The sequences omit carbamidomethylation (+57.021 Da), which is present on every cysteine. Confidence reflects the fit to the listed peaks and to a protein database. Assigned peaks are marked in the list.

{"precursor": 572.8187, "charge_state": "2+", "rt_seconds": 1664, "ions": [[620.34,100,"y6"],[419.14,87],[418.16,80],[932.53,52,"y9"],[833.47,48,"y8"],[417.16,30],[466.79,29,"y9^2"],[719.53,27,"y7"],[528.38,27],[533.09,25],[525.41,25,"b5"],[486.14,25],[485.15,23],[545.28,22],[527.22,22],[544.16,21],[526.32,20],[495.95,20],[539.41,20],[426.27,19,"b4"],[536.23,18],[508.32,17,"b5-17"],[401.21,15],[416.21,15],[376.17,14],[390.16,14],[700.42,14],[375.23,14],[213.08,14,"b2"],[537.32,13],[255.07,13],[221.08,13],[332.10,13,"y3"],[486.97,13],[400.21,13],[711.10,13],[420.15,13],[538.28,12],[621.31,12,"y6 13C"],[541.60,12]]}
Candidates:
1) VLVNVSSNQGK (99%)
Monoisotopic mass: 1143.6248 Da
Explained intensity: 36%
Cleavages seen: 5 of 10
Protein match: Proteasome regulatory ATPase subunit 2 (TCDM_02904, V5BKL6)
Order taken from the database: V1-L2, S6-N8, Q9-K11

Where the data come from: Organism(s): Trypanosoma cruzi Dm28c. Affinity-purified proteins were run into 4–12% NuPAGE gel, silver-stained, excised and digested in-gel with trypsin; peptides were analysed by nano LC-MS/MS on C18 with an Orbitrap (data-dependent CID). Experimental condition: strain: Dm28c; treatment: pull-down bait TceIF4AIII. Digestion protease: trypsin. Tandem mass spectra were obtained on LTQ Orbitrap XL ETD. Fragment tolerance: 0.5 m/z.